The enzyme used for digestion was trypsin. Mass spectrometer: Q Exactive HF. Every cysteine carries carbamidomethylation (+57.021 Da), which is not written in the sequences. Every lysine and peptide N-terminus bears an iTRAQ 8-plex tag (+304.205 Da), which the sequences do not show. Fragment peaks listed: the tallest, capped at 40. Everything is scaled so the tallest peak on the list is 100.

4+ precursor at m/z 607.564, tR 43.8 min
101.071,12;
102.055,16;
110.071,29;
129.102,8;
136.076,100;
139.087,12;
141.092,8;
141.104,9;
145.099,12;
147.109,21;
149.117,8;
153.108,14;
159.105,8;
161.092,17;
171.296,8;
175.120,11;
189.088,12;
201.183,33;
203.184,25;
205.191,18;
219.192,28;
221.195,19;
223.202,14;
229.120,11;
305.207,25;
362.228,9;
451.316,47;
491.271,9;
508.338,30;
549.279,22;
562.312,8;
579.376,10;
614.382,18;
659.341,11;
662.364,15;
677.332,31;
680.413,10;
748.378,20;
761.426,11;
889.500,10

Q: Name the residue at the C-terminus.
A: Residue: lysine (K).

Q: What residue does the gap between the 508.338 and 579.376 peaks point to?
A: gap=71.038; residue=alanine (A); residue mass=71.037

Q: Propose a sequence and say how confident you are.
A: GEADAM(ox)SLDGGFIYTAGK
Est. probability: 99%

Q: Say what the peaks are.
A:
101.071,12 none;
102.055,16 E immonium;
110.071,29 none;
129.102,8 none;
136.076,100 Y immonium;
139.087,12 none;
141.092,8 none;
141.104,9 none;
145.099,12 none;
147.109,21 none;
149.117,8 none;
153.108,14 none;
159.105,8 none;
161.092,17 none;
171.296,8 none;
175.120,11 none;
189.088,12 none;
201.183,33 none;
203.184,25 none;
205.191,18 none;
219.192,28 none;
221.195,19 none;
223.202,14 none;
229.120,11 none;
305.207,25 none;
362.228,9 b1;
451.316,47 y1;
491.271,9 b2;
508.338,30 y2;
549.279,22 none;
562.312,8 b3;
579.376,10 y3;
614.382,18 none;
659.341,11 b4-H2O;
662.364,15 none;
677.332,31 b4;
680.413,10 y4;
748.378,20 b5;
761.426,11 none;
889.500,10 none

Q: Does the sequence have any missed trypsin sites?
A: Zero.

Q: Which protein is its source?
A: Transferrin-like domain-containing protein (LOC102172488, A0A452EW27), residues 400 to 417 (other genes whose proteins hold it: 2).

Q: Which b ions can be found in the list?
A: b1, b2, b3, b4 and b5.

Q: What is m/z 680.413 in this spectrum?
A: The signal at m/z 680.413 is annotated y4: the last 4 residues (TAGK), charge 1+.